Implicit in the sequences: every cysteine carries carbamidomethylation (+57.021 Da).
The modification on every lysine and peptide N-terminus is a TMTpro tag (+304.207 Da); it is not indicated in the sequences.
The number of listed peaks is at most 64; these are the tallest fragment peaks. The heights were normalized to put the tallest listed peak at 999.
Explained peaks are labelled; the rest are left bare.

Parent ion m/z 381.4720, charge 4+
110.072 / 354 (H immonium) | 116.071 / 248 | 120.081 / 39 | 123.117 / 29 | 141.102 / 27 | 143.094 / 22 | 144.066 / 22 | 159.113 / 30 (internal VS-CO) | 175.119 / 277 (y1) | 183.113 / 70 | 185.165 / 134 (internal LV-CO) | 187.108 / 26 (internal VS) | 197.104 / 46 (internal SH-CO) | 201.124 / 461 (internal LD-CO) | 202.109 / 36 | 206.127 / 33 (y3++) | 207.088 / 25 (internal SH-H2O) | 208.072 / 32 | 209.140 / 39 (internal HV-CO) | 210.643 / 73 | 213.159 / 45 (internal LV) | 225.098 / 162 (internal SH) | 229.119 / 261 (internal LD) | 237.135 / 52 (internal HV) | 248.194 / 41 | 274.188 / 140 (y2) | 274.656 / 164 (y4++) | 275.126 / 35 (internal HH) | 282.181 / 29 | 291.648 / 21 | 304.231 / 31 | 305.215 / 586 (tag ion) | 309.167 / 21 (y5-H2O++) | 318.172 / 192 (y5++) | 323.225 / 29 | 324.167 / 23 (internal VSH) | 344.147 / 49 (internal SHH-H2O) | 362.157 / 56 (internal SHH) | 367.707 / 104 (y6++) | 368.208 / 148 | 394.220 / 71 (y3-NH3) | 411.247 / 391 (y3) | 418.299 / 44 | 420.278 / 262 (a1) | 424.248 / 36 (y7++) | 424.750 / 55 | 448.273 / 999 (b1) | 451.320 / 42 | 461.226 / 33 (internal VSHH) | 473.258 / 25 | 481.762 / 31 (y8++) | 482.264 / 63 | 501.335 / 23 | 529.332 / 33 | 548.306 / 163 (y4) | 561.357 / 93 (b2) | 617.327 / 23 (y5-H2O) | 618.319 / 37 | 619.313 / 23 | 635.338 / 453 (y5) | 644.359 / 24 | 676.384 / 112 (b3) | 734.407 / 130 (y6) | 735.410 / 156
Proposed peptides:
1. E(me)LDLVSHHVR	90%
Modified residues: methylation on E1; Molecular formula: C61[13C]7H112N18[15N]2O19; Calculated mass: 1521.8588 Da; Precursor mass error: +0.1 ppm; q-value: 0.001; Source protein: Nucleobindin-2 (NUCB2, P80303); Position in protein: 91-100; Taxon: Homo sapiens; Measured neutral mass: 1521.859 Da; Order taken from the database: none

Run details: Sampled organism(s): Homo sapiens. Sample conditions: material: cells; health: childhood B cell precursor acute lymphoblastic leukemia; extract: soluble protein after heat treatment; fraction: 55. Peptides were produced with trypsin as the protease. Tandem mass spectra were obtained on Q Exactive HF by means of HCD fragmentation.